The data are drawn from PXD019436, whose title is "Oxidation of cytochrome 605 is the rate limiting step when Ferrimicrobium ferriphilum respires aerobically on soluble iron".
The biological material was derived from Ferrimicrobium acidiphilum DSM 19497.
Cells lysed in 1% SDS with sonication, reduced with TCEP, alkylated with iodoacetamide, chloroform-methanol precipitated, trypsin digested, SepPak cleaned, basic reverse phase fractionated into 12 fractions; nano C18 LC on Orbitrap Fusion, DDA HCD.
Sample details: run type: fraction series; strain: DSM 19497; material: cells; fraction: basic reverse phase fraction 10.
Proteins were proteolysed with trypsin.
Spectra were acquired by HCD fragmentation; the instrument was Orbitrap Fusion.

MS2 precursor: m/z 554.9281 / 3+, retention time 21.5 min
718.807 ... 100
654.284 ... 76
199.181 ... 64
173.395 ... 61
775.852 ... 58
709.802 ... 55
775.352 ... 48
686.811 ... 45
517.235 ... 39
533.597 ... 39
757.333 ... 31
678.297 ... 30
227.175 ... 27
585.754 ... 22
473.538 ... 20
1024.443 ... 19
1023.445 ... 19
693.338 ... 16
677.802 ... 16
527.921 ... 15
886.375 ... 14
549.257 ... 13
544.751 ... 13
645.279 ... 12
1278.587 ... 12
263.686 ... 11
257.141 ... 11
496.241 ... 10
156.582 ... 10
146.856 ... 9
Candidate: LLEHFHEGNM(+15.99)TYR
Certainty: 99%
Mods: oxidation on M10
Formula: C73H107N21O22S
Matched intensity: 76%
Bonds covered: 7 of 12
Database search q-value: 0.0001
Protein match: Putative formate dehydrogenase (FEAC_13830, A0A0D8FUU6)
Position in protein: 829-841
Protein's organism: Ferrimicrobium acidiphilum
Residues whose order the peaks leave open: G8-R13
Identified fragments:
| m/z | ion |
|---|---|
| 199.181 | a2+ |
| 227.175 | b2+ |
| 517.235 | y12+++ |
| 533.597 | precursor-CH4SO+++ |
| 549.257 | precursor-NH3+++ |
| 585.754 | y9++ |
| 645.279 | y10-H2O++ |
| 654.284 | y10++ |
| 686.811 | y11-CH4SO++ |
| 693.338 | y6-CH4SO+ |
| 709.802 | y11-H2O++ |
| 718.807 | y11++ |
| 757.333 | y6+ |
| 775.352 | y12++ |
| 775.852 | y12++ isotope |
| 886.375 | y7+ |
| 1023.445 | y8+ |
| 1024.443 | y8+ isotope |